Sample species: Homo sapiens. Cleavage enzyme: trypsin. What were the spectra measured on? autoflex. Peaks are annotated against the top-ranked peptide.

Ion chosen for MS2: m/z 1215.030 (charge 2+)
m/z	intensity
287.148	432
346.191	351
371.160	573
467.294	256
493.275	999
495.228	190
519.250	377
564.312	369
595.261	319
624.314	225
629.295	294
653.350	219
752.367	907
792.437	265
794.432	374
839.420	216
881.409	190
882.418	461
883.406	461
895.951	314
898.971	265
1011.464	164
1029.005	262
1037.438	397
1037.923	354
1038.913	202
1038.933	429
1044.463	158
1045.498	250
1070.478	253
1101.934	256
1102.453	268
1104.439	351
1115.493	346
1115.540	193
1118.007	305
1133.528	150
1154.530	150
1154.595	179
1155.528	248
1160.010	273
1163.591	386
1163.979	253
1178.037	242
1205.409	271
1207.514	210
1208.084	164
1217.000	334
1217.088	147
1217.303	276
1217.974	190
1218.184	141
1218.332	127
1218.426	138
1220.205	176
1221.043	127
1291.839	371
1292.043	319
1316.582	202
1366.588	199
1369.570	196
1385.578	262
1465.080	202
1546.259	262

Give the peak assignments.
493.275 -> b4 | 752.367 -> b6 | 1037.438 -> y16^2 | 564.312 -> y4 | 792.437 -> y6 | 1385.578 -> y11 | 1101.934 -> y17^2 | 624.314 -> b5 | 1115.540 -> b9 | 881.409 -> b7 | 1044.463 -> b8 | 1154.530 -> y9

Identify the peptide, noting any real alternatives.
LIEHMQEYAC[+57.0215]SC[+57.0215]DVEEIFR 0.99

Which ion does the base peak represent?
Identity of m/z 493.275: b4 - the first 4 residues (LIEH), charge 1+.

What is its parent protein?
Caspase-1 (CASP1, P29466), residues 353 to 371.

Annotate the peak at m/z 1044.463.
Peak at m/z 1044.463, assigned b8: the first 8 residues (LIEHMQEY), charge 1+.

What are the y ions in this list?
y4, y6, y9, y11, y16 and y17.